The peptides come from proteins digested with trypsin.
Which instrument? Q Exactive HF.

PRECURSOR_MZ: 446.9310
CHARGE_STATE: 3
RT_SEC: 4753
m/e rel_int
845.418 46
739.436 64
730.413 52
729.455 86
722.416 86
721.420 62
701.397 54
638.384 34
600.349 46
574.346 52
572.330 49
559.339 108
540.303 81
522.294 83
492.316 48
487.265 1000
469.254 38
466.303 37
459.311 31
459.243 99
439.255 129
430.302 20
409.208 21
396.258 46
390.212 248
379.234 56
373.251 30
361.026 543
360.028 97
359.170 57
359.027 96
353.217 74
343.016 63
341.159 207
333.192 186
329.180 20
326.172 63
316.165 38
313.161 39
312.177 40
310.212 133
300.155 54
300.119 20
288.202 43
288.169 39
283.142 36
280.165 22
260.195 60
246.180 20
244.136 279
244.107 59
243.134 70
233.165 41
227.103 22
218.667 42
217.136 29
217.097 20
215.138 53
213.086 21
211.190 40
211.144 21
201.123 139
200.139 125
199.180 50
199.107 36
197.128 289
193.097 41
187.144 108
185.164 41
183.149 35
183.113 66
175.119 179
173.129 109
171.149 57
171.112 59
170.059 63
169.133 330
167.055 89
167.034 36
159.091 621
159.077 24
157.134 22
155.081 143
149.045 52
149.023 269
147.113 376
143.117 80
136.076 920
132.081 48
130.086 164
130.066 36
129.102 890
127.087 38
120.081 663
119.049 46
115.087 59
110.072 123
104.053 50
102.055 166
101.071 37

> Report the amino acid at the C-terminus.
K (lysine).

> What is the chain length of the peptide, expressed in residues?
12 residues in total.

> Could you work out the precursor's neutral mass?
The value is 1337.771 Da, the product of (m/z − 1.00728) and 3.

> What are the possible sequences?
AKPVLETLPGWK
Confidence: 0.99

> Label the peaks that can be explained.
147.113: y1, 333.192: y2, 390.212: y3, 487.265: y4, 244.136: y4++, 600.349: y5, 701.397: y6, 200.139: b2, 396.258: b4, 638.384: b6, 739.436: b7, 129.102: y1-H2O, 130.086: y1-NH3, 316.165: y2-NH3, 469.254: y4-H2O, 183.113: b2-NH3, 280.165: b3-NH3, 379.234: b4-NH3, 492.316: b5-NH3, 721.420: b7-H2O, 310.212: internal-PVL, 341.159: internal-PGW, 439.255: internal-PVLE, 540.303: internal-PVLET, 102.055: imm. E, 159.091: imm. W

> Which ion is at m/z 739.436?
m/z 739.436 is assigned as b7, that is, the first 7 residues (AKPVLET), charge 1+.

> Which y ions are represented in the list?
y1, y2, y3, y4, y5 and y6.

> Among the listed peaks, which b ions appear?
b2, b4, b6 and b7.

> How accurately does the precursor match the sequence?
The m/z calculates to 446.9309, so the error is +0.3 ppm.